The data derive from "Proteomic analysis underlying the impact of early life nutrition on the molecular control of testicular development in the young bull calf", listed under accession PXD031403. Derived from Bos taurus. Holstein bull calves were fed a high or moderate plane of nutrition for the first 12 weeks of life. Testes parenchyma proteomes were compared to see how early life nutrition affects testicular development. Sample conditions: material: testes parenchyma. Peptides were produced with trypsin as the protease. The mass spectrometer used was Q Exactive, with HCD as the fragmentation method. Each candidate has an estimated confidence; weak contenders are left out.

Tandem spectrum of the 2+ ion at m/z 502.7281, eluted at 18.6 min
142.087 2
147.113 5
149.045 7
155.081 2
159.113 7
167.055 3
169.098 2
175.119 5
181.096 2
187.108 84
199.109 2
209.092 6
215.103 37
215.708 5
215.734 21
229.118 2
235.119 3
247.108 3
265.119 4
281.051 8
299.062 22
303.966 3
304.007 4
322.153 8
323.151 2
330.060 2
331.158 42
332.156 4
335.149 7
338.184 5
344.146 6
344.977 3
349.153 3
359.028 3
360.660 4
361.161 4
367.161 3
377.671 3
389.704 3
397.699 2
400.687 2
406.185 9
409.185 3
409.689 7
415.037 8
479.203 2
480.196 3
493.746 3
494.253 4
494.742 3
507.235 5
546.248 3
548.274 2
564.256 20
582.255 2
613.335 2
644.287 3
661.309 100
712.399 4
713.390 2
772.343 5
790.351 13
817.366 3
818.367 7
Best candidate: DVEPGTAC[Carbamidomethyl]R 99%
Modified residues: carbamidomethylation on C8; Theoretical neutral mass: 1003.4393 Da; Mass error: +2.3 ppm; Backbone bonds with an ion: 7 of 8; Protein: GZMA protein (GZMA, A5PK33); Residues: 138-146; Protein's organism: Bos taurus; Measured neutral mass: 1003.442 Da; Residues the ladder does not order: D1-V2
Fragment matches: 155.081: PG internal, 175.119: y1, 187.108: a2, 215.103: b2, 229.118: VE internal, 322.153: y6-H2O^2, 331.158: y6^2, 335.149: y2, 344.146: b3, 406.185: y3, 507.235: y4, 546.248: y5-H2O, 564.256: y5, 644.287: y6-NH3, 661.309: y6, 772.343: y7-H2O, 790.351: y7